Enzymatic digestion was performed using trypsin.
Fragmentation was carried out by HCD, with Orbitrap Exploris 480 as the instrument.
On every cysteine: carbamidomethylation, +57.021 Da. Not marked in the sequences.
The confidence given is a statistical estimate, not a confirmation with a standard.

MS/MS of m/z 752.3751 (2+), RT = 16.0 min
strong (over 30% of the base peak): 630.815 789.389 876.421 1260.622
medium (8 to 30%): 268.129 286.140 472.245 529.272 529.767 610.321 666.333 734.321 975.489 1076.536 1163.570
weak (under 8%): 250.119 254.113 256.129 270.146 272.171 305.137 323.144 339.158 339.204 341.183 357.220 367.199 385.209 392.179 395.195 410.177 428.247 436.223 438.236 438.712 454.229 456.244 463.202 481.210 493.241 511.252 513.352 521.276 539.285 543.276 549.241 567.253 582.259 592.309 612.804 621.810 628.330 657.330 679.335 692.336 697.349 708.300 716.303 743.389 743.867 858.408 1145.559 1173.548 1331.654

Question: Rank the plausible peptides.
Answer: ATAPSTVSPYGPEAR
Chance of being right: 99%

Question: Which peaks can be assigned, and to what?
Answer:
256.129: int. APS
268.129: int. PST-H2O
270.146: int. TAP
286.140: int. PST
341.183: b4
385.209: int. PSTV
395.195: y7++
438.712: y8++
511.252: b6-H2O
529.767: y10-H2O++
610.321: b7-H2O
621.810: y12-H2O++
628.330: b7
630.815: y12++
657.330: y13-H2O++
666.333: y13++
692.336: y6
697.349: b8-H2O
743.867: precursor-NH3++
789.389: y7
858.408: y8-H2O
876.421: y8
1076.536: y10
1145.559: y11-H2O
1163.570: y11
1260.622: y12
1331.654: y13

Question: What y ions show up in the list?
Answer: y6, y7, y8, y10, y11, y12 and y13.

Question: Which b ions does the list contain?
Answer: b4 and b7.

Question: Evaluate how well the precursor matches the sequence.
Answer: By calculation the m/z is 752.3755, which means an error of -0.6 ppm.

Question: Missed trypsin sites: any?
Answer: Count: 0.